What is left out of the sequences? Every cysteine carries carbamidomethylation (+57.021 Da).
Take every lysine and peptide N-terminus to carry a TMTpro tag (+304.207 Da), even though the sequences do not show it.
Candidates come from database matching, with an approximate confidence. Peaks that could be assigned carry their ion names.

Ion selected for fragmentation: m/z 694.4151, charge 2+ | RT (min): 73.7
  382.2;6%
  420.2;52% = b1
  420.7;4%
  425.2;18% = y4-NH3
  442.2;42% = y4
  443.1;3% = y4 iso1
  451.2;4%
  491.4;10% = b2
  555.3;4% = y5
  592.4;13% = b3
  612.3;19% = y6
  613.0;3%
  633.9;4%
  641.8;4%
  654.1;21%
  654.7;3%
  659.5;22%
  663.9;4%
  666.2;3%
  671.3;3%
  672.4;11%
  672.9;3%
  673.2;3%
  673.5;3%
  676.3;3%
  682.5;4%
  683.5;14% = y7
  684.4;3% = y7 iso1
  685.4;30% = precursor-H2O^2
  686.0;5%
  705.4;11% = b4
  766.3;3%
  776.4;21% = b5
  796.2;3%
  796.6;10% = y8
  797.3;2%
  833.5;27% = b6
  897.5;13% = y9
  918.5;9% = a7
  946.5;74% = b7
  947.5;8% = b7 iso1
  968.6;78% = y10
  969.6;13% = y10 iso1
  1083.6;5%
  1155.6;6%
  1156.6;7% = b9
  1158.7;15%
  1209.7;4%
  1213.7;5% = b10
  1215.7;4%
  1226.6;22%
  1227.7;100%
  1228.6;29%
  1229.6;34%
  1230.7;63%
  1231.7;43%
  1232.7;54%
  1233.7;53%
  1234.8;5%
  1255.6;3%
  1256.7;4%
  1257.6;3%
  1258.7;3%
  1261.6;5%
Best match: DATLAGIPLGR
Conf.: 0.99
Mods: only the fixed ones
Molecular formula: C55[13C]7H107N15[15N]2O18
Monoisotopic mass: 1386.8156 Da
Precursor mass error: +0.1 ppm
Share of listed intensity explained: 46%
Bonds covered: 9 of 10
Taxon: Streptomyces formicae

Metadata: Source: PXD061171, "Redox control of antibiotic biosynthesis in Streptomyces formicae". Organism: Streptomyces formicae. Experimental condition: material: whole-cell biomass; medium: SFM agar; time: 5 days growth. Cleaved with trypsin. Spectra from Orbitrap Eclipse, fragmentation method CID. Fragment tolerance: 0.5 m/z.